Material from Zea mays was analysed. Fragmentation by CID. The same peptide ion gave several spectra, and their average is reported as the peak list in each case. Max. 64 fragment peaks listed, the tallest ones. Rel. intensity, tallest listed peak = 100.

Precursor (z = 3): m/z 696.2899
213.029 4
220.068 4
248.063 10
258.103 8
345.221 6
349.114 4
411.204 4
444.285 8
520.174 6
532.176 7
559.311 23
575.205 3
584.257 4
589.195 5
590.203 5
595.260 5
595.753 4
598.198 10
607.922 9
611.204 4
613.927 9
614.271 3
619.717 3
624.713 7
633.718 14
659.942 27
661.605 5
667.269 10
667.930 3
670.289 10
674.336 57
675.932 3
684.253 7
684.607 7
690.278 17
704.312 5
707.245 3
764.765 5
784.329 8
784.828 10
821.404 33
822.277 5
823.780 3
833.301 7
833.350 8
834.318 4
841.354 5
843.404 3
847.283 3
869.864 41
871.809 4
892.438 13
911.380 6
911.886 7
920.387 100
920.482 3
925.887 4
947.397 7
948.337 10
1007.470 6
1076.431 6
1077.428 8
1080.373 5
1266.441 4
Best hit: SC(+57.02)TGNC(+57.02)RDEDAFDDVVAR
Estimated probability: 99%
Calculated mass: 2085.8480 Da; Explained intensity: 74%; Residues the ladder does not order: R7-E9, V16-R18
Interpreted peaks: 220.068 a2, 248.063 b2, 345.221 y3, 349.114 b3, 411.204 y7++, 444.285 y4, 520.174 b5, 532.176 b9-NH3++, 559.311 y5, 589.195 b10-H2O++, 598.198 b10++, 613.927 y16+++, 614.271 y16+++ M+1, 624.713 b11-H2O++, 633.718 b11++, 667.269 y17+++, 674.336 y6, 690.278 parent-H2O+++, 704.312 y12++, 707.245 b12++, 764.765 b13++, 784.329 y13++, 784.828 y13++ M+1, 821.404 y7, 822.277 b14++, 841.354 y14++, 869.864 y15++, 871.809 b15++, 892.438 y8, 911.380 y16-H2O++, 911.886 y16-NH3++, 920.387 y16++, 948.337 b17-NH3++, 1007.470 y9, 1080.373 b9, 1266.441 b11